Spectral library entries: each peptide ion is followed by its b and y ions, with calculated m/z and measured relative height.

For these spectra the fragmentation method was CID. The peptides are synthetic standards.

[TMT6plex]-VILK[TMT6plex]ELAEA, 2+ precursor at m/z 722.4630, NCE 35
329.239[130] b1, 442.323[100] b2, 456.836[110] b4 2+, 521.357[550] b5 2+, 555.407[70] b3,
577.899[450] b6 2+, 613.418[790] b7 2+, 677.939[1000] b8 2+, 889.519[90] y6, 912.665[20] b4,
1002.603[110] y7, 1041.707[20] b5, 1115.687[180] y8, 1154.791[10] b6

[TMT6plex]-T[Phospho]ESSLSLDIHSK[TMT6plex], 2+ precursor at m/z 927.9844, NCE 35
376.276[110] y1, 411.184[70] b1, 463.308[290] y2, 471.285[20] y6 2+, 540.227[60] b2,
600.367[280] y3, 627.259[50] b3, 696.834[10] b10 2+, 713.451[1000] y4, 714.291[200] b4,
722.896[30] y11 2+, 740.350[100] b11 2+, 827.375[40] b5, 828.478[240] y5, 914.407[10] b6,
941.562[110] y6, 1027.491[60] b7, 1028.594[260] y7, 1141.678[140] y8, 1142.518[500] b8,
1228.710[180] y9, 1255.602[130] b9, 1315.742[180] y10, 1392.661[80] b10, 1444.785[210] y11,
1479.693[10] b11

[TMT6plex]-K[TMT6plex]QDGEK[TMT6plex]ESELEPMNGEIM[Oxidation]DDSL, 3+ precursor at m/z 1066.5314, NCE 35
415.760[130] b3 2+, 508.792[20] b5 2+, 587.428[30] b1, 596.223[20] y5, 687.421[20] b6 2+,
709.307[20] y6, 715.487[10] b2, 751.943[50] b7 2+, 795.459[30] b8 2+, 830.514[170] b3,
838.350[10] y7, 859.980[110] b9 2+, 887.535[20] b4, 895.371[40] y8, 916.522[200] b10 2+,
981.043[1000] b11 2+, 1009.414[30] y9, 1016.578[80] b5, 1029.570[40] b12 2+, 1095.090[110] b13 2+,
1152.111[230] b14 2+, 1180.622[30] b15 2+, 1237.508[180] y11, 1245.143[170] b16 2+, 1301.686[120] b17 2+,
1366.550[10] y12, 1375.203[30] b18 2+, 1479.634[10] y13, 1502.878[10] b7

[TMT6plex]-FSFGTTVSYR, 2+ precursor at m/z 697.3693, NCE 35
338.182[40] y2, 377.239[360] b1, 425.214[70] y3, 464.271[280] b2, 524.283[70] y4,
611.339[260] b3, 625.330[80] y5, 668.361[740] b4, 726.378[90] y6, 769.408[260] b5,
783.400[370] y7, 870.456[420] b6, 930.468[360] y8, 969.524[400] b7, 1017.500[1000] y9,
1056.556[340] b8, 1219.620[120] b9

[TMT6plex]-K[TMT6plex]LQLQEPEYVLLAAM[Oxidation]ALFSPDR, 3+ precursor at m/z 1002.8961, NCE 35
387.199[110] y3, 414.789[30] b3 2+, 471.331[20] b4 2+, 474.231[350] y4, 535.360[60] b5 2+,
587.428[20] b1, 599.882[260] b6 2+, 604.311[20] y11 2+, 621.299[270] y5, 648.408[20] b7 2+,
712.929[180] b8 2+, 734.383[120] y6, 794.461[360] b9 2+, 805.420[120] y7, 828.571[30] b3,
843.995[440] b10 2+, 900.537[590] b11 2+, 904.966[10] y16 2+, 941.655[30] b4, 952.456[160] y8,
957.079[790] b12 2+, 969.487[30] y17 2+, 992.598[130] b13 2+, 1023.493[220] y9, 1028.116[260] b14 2+,
1069.713[100] b5, 1094.530[280] y10, 1101.634[200] b15 2+, 1137.153[240] b16 2+, 1193.695[610] b17 2+,
1198.756[170] b6, 1207.614[170] y11, 1267.229[1000] b18 2+, 1295.809[20] b7, 1310.745[430] b19 2+,
1320.698[140] y12, 1416.785[70] b21 2+, 1419.766[50] y13, 1424.851[30] b8, 1582.830[30] y14,
1587.915[10] b9, 1686.983[30] b10, 1800.067[20] b11, 1808.925[70] y16, 1913.151[20] b12

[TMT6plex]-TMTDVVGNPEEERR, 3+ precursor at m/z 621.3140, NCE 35
175.119[10] y1, 230.635[90] y3 2+, 295.156[80] y4 2+, 331.218[150] b1, 408.204[220] y6 2+,
460.263[30] y3, 462.258[40] b2, 465.225[50] y7 2+, 493.736[70] y8 2+, 543.270[80] y9 2+,
563.306[40] b3, 589.305[50] y4, 592.805[930] y10 2+, 650.318[30] y11 2+, 678.333[1000] b4,
700.842[30] y12 2+, 718.348[20] y5, 766.362[50] y13 2+, 777.401[360] b5, 815.401[80] y6,
844.412[400] b13 2+, 876.470[140] b6, 929.444[10] y7, 933.491[130] b7, 986.465[30] y8,
1047.534[210] b8, 1273.630[30] b10, 1402.672[30] b11, 1531.717[100] y13

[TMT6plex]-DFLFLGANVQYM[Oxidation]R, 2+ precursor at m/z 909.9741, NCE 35
345.197[400] b1, 492.266[200] b2, 605.350[600] b3, 752.418[800] b4, 865.502[1000] b5,
922.524[200] b6, 954.446[600] y8, 993.561[200] b7, 1067.530[400] y9, 1206.672[400] b9,
1214.599[600] y10, 1334.731[200] b10, 1474.751[200] y12